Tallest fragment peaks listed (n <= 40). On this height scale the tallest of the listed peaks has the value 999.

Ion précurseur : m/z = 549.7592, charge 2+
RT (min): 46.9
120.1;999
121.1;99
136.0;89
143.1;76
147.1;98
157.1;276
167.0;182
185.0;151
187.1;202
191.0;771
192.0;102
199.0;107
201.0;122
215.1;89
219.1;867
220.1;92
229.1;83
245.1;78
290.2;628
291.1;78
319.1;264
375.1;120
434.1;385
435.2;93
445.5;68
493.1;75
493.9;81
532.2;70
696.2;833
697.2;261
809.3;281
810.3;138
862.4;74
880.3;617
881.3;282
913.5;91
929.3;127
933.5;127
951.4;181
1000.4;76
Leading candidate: FAAIFDN(deam)GDK - very high
PTMs: deamidation on N7; Precursor mass error: +0.8 ppm; Bond coverage: 7 of 9; Observed mass: 1097.504 Da
Fragment annotation: 147.1 y1; 191.0 a2; 201.0 b2-H2O; 219.1 b2; 245.1 y2-NH3; 290.2 b3; 319.1 y3; 375.1 a4; 434.1 y4; 435.2 y4 isotope; 696.2 y6; 697.2 y6 isotope; 809.3 y7; 810.3 y7 isotope; 862.4 y8-H2O; 880.3 y8; 881.3 y8 isotope; 933.5 y9-H2O; 951.4 y9

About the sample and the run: The sample was taken from Saccharomyces cerevisiae. The sample: material: chromatin fraction. Proteolytic enzyme: trypsin. Spectra were recorded on Orbitrap Fusion using HCD fragmentation. Fragments were measured at unit resolution, so match them within 0.5 m/z.